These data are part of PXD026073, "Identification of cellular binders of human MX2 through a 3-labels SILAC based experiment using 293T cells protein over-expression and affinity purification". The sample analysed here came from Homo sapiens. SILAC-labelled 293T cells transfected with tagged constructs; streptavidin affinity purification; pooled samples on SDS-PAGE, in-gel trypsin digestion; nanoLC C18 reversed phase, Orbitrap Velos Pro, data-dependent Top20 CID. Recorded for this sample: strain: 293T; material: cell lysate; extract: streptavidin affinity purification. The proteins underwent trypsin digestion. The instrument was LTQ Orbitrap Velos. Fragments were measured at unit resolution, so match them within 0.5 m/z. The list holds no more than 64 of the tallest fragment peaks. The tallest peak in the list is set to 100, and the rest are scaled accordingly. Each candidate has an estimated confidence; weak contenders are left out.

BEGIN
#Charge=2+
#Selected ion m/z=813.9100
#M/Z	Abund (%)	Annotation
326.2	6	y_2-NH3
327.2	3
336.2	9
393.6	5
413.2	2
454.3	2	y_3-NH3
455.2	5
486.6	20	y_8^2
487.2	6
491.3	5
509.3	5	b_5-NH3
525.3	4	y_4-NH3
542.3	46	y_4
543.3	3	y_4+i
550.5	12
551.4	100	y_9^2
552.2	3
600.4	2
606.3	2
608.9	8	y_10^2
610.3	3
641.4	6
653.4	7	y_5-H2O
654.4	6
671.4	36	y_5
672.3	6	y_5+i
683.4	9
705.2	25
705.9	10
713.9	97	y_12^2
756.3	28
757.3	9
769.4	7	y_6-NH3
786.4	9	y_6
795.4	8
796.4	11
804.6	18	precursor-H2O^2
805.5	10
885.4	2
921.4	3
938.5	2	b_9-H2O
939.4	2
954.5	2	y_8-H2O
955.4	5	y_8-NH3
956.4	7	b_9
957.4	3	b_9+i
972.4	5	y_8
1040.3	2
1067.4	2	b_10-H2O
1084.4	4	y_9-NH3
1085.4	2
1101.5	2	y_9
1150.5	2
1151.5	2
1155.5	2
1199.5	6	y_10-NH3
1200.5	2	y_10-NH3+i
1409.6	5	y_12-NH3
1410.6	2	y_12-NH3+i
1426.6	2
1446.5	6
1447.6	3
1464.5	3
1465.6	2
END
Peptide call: SIPLDEGEDEAQR(+6)R(+6), 99%
Mods: a heavy SILAC label on R13 and a heavy SILAC label on R14 | Calculated mass: 1625.8048 Da | Precursor mass error: +0.4 ppm | Source protein: Cytoplasmic dynein 1 heavy chain 1 (DYNC1H1, Q14204) | Stretches of unproven order: S1-I2, P3-L4, G7-E8, A11-R14